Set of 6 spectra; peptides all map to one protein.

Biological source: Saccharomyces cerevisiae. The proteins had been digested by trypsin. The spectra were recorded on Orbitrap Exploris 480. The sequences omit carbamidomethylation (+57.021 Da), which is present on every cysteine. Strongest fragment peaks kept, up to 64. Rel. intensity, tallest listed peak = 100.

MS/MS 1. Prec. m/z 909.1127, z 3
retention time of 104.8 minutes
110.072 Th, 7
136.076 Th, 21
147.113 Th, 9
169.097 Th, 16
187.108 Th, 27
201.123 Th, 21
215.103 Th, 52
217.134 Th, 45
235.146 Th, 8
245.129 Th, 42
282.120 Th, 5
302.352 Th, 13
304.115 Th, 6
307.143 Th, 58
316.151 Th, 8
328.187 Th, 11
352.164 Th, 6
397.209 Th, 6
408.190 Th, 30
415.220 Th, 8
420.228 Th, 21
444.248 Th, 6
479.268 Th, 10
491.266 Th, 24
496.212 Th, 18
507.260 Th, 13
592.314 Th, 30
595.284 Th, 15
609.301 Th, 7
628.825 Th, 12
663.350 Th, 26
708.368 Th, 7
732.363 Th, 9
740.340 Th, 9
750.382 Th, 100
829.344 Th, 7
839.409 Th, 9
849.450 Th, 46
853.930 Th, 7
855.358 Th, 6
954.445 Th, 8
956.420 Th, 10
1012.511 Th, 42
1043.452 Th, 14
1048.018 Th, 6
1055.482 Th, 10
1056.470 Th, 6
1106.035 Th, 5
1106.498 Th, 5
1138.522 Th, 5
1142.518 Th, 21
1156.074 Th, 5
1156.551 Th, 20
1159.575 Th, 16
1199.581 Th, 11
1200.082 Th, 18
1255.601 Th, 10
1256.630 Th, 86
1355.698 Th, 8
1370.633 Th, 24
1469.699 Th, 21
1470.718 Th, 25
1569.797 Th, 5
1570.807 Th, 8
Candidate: VDISTDMLGSHVDVPFYVSATALCK (very strong)
Peak labels: [(750.382, "y7"), (1256.630, "y11"), (307.143, "y2"), (215.103, "b2"), (849.450, "y8"), (217.134, "int(PF-CO)"), (245.129, "int(PF)"), (1012.511, "y9"), (592.314, "y5"), (408.190, "int(PFY)"), (187.108, "a2"), (663.350, "y6"), (1470.718, "y13"), (1370.633, "b13"), (491.266, "y4"), (1469.699, "b14"), (420.228, "y3"), (136.076, "imm(Y)"), (201.123, "int(IS)"), (1156.551, "b11"), (1200.082, "y22 2+ 13C"), (1159.575, "y10"), (507.260, "int(VPFY)"), (628.825, "y11 2+"), (328.187, "b3"), (1199.581, "y22 2+"), (1255.601, "b12"), (732.363, "y7-H2O"), (147.113, "y1"), (415.220, "b4"), (316.151, "int(DIS)"), (1355.698, "y12"), (1570.807, "y14 13C"), (853.930, "y15 2+"), (110.072, "imm(H)"), (352.164, "int(HVD)"), (397.209, "b4-H2O"), (1048.018, "y19 2+"), (304.115, "int(STD)"), (1156.074, "y21 2+"), (1569.797, "y14"), (1138.522, "b11-H2O"), (282.120, "int(GSH)")]

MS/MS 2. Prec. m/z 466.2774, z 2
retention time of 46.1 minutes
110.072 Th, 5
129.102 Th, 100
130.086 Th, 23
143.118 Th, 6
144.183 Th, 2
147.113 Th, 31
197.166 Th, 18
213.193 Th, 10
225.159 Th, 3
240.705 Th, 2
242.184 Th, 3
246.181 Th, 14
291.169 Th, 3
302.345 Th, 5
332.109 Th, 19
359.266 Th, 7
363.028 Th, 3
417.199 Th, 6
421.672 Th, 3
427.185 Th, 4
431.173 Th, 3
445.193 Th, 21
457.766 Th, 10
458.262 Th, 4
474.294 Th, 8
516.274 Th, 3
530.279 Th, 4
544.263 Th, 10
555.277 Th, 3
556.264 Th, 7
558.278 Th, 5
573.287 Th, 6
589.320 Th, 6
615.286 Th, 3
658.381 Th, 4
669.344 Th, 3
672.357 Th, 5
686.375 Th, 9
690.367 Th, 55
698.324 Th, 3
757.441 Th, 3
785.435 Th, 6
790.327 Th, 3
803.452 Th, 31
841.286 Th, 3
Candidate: KITDDLVK (very strong)
Peak labels: [(129.102, "y1-H2O"), (690.367, "y6"), (803.452, "y7"), (147.113, "y1"), (130.086, "y1-NH3"), (445.193, "int(ITDD)"), (332.109, "int(TDD)"), (246.181, "y2"), (457.766, "precursor-NH3 2+"), (686.375, "b6"), (474.294, "y4"), (359.266, "y3"), (556.264, "b5-NH3"), (573.287, "b5"), (589.320, "y5"), (785.435, "b7"), (672.357, "y6-H2O"), (458.262, "b4"), (658.381, "a6"), (669.344, "b6-NH3"), (555.277, "b5-H2O"), (757.441, "a7"), (242.184, "b2"), (225.159, "b2-NH3")]

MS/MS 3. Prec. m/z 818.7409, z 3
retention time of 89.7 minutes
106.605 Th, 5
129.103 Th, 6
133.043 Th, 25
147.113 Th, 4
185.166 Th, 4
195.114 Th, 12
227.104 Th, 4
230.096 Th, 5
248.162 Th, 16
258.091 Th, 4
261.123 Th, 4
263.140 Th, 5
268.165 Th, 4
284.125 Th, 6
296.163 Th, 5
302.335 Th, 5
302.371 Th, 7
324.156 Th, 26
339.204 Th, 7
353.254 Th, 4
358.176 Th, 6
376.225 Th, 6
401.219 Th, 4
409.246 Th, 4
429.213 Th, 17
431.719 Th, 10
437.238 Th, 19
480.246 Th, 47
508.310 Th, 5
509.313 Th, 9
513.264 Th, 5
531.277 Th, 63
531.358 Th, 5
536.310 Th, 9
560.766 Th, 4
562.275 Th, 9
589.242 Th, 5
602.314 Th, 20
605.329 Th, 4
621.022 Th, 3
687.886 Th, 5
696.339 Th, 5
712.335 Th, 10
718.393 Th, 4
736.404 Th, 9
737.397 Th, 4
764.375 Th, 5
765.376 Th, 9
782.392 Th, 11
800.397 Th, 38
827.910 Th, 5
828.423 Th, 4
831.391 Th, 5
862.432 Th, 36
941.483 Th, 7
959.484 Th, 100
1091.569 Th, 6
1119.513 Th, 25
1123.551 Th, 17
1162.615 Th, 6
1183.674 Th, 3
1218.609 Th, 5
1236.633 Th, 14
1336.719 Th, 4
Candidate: LGPLQGSM[Oxidation]PPELVCPPYAPGETK (very strong)
Peak labels: [(959.484, "y9"), (531.277, "y5"), (480.246, "y9 2+"), (800.397, "b8"), (862.432, "y8"), (324.156, "int(PPE)"), (1119.513, "y10"), (133.043, "imm(C(cam))"), (602.314, "y6"), (437.238, "int(PPEL)"), (1123.551, "b11"), (429.213, "int(PPYA)"), (248.162, "y2"), (1236.633, "b12"), (195.114, "int(PP)"), (782.392, "b8-H2O"), (431.719, "y8 2+"), (509.313, "b5"), (536.310, "int(PPELV)"), (765.376, "y7"), (736.404, "b8-CH4SO"), (339.204, "int(PLQ)"), (941.483, "y9-H2O"), (129.103, "y1-H2O"), (284.125, "int(PGE)"), (358.176, "int(PPY)"), (696.339, "int(PPELVC)"), (513.264, "y5-H2O"), (827.910, "y15 2+"), (230.096, "int(CP-CO)"), (1218.609, "b12-H2O"), (258.091, "int(CP)"), (268.165, "b3"), (147.113, "y1"), (227.104, "int(PE)"), (261.123, "int(PY)")]

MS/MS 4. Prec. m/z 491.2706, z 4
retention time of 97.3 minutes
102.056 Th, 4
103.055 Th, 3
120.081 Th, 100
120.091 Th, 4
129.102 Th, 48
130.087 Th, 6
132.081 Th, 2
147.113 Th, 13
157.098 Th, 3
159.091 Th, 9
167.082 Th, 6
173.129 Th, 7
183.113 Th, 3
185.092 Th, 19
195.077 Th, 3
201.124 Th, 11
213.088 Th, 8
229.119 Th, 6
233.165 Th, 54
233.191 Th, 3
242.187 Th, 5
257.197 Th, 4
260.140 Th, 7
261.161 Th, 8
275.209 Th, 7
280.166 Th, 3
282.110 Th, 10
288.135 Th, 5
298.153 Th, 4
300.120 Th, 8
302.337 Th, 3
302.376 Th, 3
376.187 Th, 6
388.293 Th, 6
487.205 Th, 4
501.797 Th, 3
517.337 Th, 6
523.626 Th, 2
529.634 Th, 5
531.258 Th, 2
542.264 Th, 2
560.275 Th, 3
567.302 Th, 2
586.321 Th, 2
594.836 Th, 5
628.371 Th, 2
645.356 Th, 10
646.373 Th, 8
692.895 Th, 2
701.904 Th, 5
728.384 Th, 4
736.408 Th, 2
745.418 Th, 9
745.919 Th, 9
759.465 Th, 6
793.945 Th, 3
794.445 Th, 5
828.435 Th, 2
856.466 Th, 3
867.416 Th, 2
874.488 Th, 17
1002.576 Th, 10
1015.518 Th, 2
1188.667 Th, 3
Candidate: FIDPSLTWKDIEELKK (very strong)
Peak labels: [(120.081, "imm(F)"), (233.165, "a2"), (129.102, "y1-H2O"), (185.092, "int(PS)"), (874.488, "y7"), (147.113, "y1"), (201.124, "int(SL)"), (282.110, "int(DPS-H2O)"), (1002.576, "y8"), (645.356, "y10 2+"), (745.919, "y12 2+ 13C"), (745.418, "y12 2+"), (159.091, "imm(W)"), (300.120, "int(DPS)"), (213.088, "int(DP)"), (261.161, "b2"), (646.373, "y5"), (275.209, "y2"), (173.129, "int(SL-CO)"), (260.140, "int(TW-CO)"), (759.465, "y6"), (376.187, "b3"), (130.087, "y1-NH3"), (388.293, "y3"), (517.337, "y4"), (229.119, "int(ID)"), (167.082, "int(PS-H2O)"), (701.904, "y11 2+"), (529.634, "y13 3+"), (794.445, "y13 2+ 13C"), (288.135, "int(TW)"), (594.836, "y9 2+"), (242.187, "int(LK)"), (257.197, "y2-H2O"), (487.205, "int(DIEE)"), (102.056, "imm(E)"), (793.945, "y13 2+"), (183.113, "int(SL-H2O)"), (157.098, "int(PS-CO)"), (501.797, "y8 2+"), (1188.667, "y9"), (560.275, "b5"), (736.408, "y12-H2O 2+"), (542.264, "b5-H2O"), (586.321, "y9-NH3 2+"), (531.258, "int(TWKD)"), (692.895, "y11-H2O 2+"), (628.371, "y5-H2O")]

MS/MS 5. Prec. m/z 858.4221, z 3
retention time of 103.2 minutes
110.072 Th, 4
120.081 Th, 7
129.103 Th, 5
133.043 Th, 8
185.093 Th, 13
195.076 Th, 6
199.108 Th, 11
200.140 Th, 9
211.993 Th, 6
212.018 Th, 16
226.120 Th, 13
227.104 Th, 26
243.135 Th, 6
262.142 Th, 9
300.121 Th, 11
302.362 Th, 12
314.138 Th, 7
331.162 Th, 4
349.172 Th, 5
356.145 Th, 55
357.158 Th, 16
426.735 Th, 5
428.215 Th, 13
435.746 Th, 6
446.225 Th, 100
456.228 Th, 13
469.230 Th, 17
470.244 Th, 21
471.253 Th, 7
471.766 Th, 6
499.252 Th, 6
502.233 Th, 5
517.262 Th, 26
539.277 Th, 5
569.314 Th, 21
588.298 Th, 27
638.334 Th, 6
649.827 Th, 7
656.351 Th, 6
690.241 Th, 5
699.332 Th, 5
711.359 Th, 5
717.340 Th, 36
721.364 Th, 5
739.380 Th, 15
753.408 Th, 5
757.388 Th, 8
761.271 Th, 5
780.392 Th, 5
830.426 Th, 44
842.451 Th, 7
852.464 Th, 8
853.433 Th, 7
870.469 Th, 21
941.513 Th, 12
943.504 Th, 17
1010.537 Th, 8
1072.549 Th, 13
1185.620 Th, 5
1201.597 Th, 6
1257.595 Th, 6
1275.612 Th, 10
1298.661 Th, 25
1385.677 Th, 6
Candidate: VPQMISTLASCSPEEIIEAAPSDK (very strong)
Peak labels: [(446.225, "y4"), (356.145, "int(PEE)"), (830.426, "y8"), (717.340, "y7"), (588.298, "y6"), (227.104, "int(PE)"), (517.262, "y5"), (1298.661, "y12"), (870.469, "b8"), (569.314, "b5"), (470.244, "int(PQMI)"), (469.230, "int(PEEI)"), (943.504, "y9"), (357.158, "int(PQM)"), (739.380, "b7-H2O"), (226.120, "int(PQ)"), (1072.549, "y10"), (456.228, "b4"), (428.215, "y4-H2O"), (185.093, "int(SP)"), (941.513, "b9"), (300.121, "int(PSD)"), (199.108, "int(PE-CO)"), (1275.612, "b12"), (262.142, "y2"), (1010.537, "b10-H2O"), (133.043, "imm(C(cam))"), (757.388, "b7"), (852.464, "b8-H2O"), (314.138, "int(SPE)"), (649.827, "y12 2+"), (1257.595, "b12-H2O"), (1201.597, "y11"), (656.351, "b6"), (499.252, "y5-H2O"), (638.334, "b6-H2O"), (1385.677, "y13"), (243.135, "int(EI)"), (711.359, "int(PEEIIE)"), (349.172, "y3"), (699.332, "y7-H2O"), (129.103, "y1-H2O"), (331.162, "y3-H2O")]

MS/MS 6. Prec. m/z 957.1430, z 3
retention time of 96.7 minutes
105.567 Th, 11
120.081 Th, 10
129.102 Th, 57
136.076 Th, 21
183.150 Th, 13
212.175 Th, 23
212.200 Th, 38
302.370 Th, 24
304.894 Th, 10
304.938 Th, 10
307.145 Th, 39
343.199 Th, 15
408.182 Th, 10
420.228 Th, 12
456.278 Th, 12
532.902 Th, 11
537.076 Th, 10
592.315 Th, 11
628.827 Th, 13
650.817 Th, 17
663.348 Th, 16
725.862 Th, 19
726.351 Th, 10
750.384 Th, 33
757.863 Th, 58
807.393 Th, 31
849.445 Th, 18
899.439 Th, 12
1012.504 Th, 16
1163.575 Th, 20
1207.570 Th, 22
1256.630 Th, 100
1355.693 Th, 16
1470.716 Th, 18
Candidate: KVDISTDM[Oxidation]LGSHVDVPFYVSATALCK (very strong)
Peak labels: [(1256.630, "y11"), (757.863, "b14 2+"), (129.102, "y1-H2O"), (307.145, "y2"), (750.384, "y7"), (807.393, "b15 2+"), (1207.570, "y22 2+"), (136.076, "imm(Y)"), (1163.575, "b11"), (1470.716, "y13"), (849.445, "y8"), (650.817, "b12 2+"), (1012.504, "y9"), (663.348, "y6"), (1355.693, "y12"), (343.199, "b3"), (628.827, "y11 2+"), (420.228, "y3"), (456.278, "b4"), (592.315, "y5"), (120.081, "imm(F)")]

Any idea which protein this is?
L-lactate dehydrogenase (cytochrome) (CYB2, P00175).

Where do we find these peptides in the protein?
LGPLQGSMPPELVCPPYAPGETK (161-183), KVDISTDMLGSHVDVPFYVSATALCK (256-281), VDISTDMLGSHVDVPFYVSATALCK (257-281), VPQMISTLASCSPEEIIEAAPSDK (303-326), KITDDLVK (340-347), FIDPSLTWKDIEELKK (405-420).

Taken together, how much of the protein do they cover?
The peptides cover 97 of the 591 residues, i.e. 16%.